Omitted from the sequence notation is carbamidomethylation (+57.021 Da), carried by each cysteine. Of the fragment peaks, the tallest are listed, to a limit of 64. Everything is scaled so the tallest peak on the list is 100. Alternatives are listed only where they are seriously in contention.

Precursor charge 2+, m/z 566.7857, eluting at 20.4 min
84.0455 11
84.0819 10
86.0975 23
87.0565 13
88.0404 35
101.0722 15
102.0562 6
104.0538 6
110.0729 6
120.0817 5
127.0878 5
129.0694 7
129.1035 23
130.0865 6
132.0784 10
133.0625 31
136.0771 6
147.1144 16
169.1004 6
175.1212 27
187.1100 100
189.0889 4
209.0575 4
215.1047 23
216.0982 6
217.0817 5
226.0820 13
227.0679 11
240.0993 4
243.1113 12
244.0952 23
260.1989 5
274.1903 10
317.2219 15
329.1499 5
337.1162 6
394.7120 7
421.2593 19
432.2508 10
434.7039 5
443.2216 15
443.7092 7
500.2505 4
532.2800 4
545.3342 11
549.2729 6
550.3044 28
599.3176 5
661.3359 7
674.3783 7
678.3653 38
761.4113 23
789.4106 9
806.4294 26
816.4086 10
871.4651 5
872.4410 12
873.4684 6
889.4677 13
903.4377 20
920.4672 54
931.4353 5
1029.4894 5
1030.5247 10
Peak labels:
- E-H2O immonium, 84.05
- K-NH3 immonium, 84.08
- L/I immonium, 86.10
- a1+, 88.04
- Q immonium, 101.07
- E immonium, 102.06
- y1-H2O+, 129.10
- y1-NH3+, 130.09
- y1+, 147.11
- a2+, 216.10
- b2-H2O+, 226.08
- b2-NH3+, 227.07
- b2+, 244.10
- y2+, 260.20
- y3+, 317.22
- y4+, 432.25
- y5+, 545.33
- y6+, 674.38
- y7+, 761.41
- y8-H2O+, 871.47
- y8-NH3+, 872.44
- y8+, 889.47
Possible peptides:
1) DQQSEIDGLK: near certain, 99%
Molecular formula: C46H77N13O20 | Error: +14.2 ppm | Explained intensity: 34% | Backbone bonds with an ion: 8 of 9 | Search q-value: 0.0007 | Species: Homo sapiens | Precursor neutral mass: 1131.557 Da | Peptide ends: one end was not made by the enzyme

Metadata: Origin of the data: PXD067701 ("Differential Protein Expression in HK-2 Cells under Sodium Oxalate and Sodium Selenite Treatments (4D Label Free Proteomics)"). Source organism: Homo sapiens. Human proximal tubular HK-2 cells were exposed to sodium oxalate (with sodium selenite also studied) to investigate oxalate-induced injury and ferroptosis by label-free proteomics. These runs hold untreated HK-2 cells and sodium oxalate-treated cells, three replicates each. Recorded for this sample: strain: HK-2; material: cells; treatment: sodium oxalate. Proteins were subjected to digestion with trypsin. Instrument: Q Exactive; fragmentation: HCD.